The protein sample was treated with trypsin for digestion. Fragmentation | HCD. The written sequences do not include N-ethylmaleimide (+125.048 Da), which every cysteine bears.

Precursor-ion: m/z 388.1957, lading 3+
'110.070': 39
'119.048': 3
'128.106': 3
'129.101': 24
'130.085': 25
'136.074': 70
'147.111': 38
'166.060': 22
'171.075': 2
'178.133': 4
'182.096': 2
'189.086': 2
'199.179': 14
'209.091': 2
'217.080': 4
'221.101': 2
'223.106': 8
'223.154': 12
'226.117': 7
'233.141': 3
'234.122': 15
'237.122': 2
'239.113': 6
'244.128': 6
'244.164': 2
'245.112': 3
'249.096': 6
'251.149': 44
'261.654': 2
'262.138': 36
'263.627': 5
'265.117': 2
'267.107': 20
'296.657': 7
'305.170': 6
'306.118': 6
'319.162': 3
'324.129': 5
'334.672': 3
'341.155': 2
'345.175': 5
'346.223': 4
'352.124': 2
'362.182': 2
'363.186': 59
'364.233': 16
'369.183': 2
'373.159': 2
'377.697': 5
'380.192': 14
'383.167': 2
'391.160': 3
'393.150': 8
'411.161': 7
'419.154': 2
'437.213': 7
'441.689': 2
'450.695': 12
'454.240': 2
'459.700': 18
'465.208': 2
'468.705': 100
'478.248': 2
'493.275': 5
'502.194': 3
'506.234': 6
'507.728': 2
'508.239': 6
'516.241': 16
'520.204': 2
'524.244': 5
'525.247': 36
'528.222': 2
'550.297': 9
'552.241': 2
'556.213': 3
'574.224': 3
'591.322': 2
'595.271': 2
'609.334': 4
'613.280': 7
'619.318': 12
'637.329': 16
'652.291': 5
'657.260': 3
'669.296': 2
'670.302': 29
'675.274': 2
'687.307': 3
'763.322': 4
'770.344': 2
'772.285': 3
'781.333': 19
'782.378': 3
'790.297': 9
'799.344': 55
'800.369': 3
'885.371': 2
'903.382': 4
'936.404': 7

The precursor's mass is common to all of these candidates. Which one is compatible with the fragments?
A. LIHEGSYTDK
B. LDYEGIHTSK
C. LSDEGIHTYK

LIHEGSYTDK, listed as A. b and y ions matched: 15 for A, 2 for B and 2 for C.

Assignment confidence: 0.99
Peaks accounted for:
147.111,y1
262.138,y2
363.186,y3
182.096,y3^2
263.627,y4^2
613.280,y5
670.302,y6
799.344,y7
936.404,y8
468.705,y8^2
525.247,y9^2
364.233,b3
493.275,b4
550.297,b5
637.329,b6
129.101,y1-18
130.085,y1-17
244.128,y2-18
245.112,y2-17
345.175,y3-18
508.239,y4-18
595.271,y5-18
652.291,y6-18
781.333,y7-18
459.700,y8-18^2
516.241,y9-18^2
346.223,b3-18
619.318,b6-18
782.378,b7-18
199.179,a2
609.334,a6
189.086,internal-TD-28
217.080,internal-TD
223.154,internal-IH-28
237.122,internal-YT-28
239.113,internal-HE-28
249.096,internal-HE-18
251.149,internal-IH
265.117,internal-YT
267.107,internal-HE
306.118,internal-HEG-18
324.129,internal-HEG
362.182,internal-IHE-18
380.192,internal-IHE
411.161,internal-HEGS
437.213,internal-IHEG
110.070,H immonium
136.074,Y immonium